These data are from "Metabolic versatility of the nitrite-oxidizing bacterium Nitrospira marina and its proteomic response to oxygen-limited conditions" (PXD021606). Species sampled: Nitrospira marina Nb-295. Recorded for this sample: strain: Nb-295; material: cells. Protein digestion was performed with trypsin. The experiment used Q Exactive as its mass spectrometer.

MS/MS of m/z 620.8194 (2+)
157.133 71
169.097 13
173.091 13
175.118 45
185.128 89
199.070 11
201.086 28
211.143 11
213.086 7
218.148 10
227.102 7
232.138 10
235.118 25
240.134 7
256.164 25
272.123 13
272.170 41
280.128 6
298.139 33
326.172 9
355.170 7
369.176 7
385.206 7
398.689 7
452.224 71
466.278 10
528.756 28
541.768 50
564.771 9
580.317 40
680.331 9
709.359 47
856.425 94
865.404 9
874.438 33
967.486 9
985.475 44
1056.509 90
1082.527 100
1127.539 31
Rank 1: LAAEFENYKR [very strong, 99%]
Precursor error: -0.4 ppm
Bond coverage: 8 of 9
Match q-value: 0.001
Protein match: Protein GrpE (grpE, A0A0K2GD65)
Measured neutral mass: 1239.624 Da
Assignments: 175.118 (y1); 466.278 (y3); 580.317 (y4); 709.359 (y5); 856.425 (y6); 985.475 (y7); 1056.509 (y8); 528.756 (y8++); 1127.539 (y9); 185.128 (b2); 256.164 (b3); 385.206 (b4); 157.133 (a2); 173.091 (int(AE-CO)); 201.086 (int(AE)); 272.123 (int(AAE))